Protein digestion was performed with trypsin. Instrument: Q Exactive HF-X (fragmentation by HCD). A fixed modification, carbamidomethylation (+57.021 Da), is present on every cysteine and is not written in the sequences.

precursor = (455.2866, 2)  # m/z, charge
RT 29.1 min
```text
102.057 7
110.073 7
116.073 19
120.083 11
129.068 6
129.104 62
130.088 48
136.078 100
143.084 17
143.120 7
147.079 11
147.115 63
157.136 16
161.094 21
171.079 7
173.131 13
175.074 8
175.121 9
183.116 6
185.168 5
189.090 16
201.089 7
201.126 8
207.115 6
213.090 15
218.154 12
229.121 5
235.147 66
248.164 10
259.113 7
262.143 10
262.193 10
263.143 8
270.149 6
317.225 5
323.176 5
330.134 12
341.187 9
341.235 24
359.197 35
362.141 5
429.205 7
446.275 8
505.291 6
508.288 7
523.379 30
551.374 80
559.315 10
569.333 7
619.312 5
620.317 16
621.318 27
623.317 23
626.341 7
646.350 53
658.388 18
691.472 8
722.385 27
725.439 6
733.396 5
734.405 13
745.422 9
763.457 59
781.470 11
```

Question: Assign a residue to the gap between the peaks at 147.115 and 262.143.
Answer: The gap is 115.028, which matches aspartate (D), residue mass 115.027.

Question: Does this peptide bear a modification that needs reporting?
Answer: The answer is no.

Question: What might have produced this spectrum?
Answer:
#1 ALRPLPDK - very strong, 99%

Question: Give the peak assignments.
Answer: 129.104 [y1-H2O], 130.088 [y1-NH3], 147.115 [y1], 157.136 [a2], 262.143 [y2], 341.187 [y3-H2O], 341.235 [b3], 359.197 [y3], 523.379 [a5], 551.374 [b5], 569.333 [y5], 725.439 [y6], 763.457 [b7]

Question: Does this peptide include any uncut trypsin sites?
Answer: It has none.

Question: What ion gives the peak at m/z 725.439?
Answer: The signal at m/z 725.439 corresponds to y6, namely the last 6 residues (RPLPDK), charge 1+.

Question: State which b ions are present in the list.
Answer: b3, b5 and b7.